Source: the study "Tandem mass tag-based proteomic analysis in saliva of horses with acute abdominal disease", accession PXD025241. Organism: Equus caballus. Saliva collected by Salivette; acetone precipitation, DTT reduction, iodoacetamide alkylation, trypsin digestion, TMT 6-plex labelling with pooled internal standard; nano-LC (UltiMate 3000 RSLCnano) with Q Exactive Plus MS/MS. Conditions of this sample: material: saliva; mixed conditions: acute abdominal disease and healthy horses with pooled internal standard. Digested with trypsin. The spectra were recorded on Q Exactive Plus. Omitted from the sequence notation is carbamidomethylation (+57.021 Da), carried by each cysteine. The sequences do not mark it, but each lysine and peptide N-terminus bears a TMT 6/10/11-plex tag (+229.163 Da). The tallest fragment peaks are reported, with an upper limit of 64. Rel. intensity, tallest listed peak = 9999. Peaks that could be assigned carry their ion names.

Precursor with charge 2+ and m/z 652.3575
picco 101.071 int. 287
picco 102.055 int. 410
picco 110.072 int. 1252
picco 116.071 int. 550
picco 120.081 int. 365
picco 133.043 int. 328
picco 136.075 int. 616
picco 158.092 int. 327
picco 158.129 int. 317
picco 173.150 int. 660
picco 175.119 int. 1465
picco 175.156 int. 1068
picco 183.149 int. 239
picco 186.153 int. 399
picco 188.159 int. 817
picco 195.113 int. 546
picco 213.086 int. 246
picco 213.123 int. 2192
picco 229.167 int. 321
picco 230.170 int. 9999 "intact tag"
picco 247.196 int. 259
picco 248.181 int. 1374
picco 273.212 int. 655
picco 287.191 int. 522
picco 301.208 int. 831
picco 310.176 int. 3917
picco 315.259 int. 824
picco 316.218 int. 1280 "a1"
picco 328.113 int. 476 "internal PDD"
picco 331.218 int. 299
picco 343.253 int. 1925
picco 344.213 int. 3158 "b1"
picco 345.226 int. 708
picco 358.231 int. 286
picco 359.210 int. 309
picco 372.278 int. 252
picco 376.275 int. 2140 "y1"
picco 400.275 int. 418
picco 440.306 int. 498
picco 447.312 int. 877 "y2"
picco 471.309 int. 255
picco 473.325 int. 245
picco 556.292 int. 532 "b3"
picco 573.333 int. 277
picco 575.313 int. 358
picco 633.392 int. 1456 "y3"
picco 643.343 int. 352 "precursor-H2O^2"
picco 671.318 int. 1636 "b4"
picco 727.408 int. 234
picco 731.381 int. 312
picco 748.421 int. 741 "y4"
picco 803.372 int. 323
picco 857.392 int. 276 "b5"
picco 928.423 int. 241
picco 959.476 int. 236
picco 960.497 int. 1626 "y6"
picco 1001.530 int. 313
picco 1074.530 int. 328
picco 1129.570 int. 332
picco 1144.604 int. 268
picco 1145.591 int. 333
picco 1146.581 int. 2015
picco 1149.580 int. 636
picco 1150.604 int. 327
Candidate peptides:
1) NPDDWAK (prob. 0.95)
Error: +2.3 ppm | Share of listed intensity explained: 43% | Cleavages seen: 5 of 6 | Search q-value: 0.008 | Precursor neutral mass: 1302.700 Da | Stretches of unproven order: P2-D3